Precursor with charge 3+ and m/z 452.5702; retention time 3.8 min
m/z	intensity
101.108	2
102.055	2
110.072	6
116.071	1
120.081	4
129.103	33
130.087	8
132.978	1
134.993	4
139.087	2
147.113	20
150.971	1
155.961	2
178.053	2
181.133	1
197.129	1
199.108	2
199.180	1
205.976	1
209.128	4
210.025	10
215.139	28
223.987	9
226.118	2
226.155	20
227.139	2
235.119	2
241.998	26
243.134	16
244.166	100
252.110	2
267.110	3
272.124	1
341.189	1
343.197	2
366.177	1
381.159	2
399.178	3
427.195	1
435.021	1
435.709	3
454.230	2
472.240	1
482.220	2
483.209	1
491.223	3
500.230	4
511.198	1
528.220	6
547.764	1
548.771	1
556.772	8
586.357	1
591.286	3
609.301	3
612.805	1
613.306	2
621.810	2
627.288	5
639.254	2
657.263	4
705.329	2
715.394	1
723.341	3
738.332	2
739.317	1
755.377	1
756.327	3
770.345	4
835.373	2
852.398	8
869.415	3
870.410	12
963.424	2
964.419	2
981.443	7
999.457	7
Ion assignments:
y1 +K: 147.113
y2 +P: 244.166
y5 +VKD: 586.357
y6 +E: 715.394
y10²⁺: 621.810
b2 +IE: 243.134
b6: 770.345
b7 +V: 869.415
b9²⁺ +KD: 556.772
y1-H2O: 129.103
y1-NH3: 130.087
y2-H2O: 226.155
y2-NH3: 227.139
y9-NH3²⁺: 548.771
y10-H2O²⁺: 612.805
b9-H2O²⁺: 547.764
a2: 215.139
int NH: 252.110
int HE: 267.110
int VKD: 343.197
int HEV: 366.177
int FNH: 399.178
int EVKD: 472.240
int EFNH: 528.220
immonium K: 101.108
immonium E: 102.055
immonium H: 110.072
immonium F: 120.081
Match: IEFNHEVKDPK
Match probability: 0.99
Elemental formula: C61H94N16O19
Calculated monoisotopic mass: 1354.6881 Da
Explained intensity: 63%
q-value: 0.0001
Source protein: Heme oxygenase HugZ (hugZ, O25087)
Organism: Helicobacter pylori
Order not fixed by the main ion series: F3-H5, K8-D9

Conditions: Recorded for this sample: organism: Helicobacter pylori. Proteolysis was carried out with trypsin.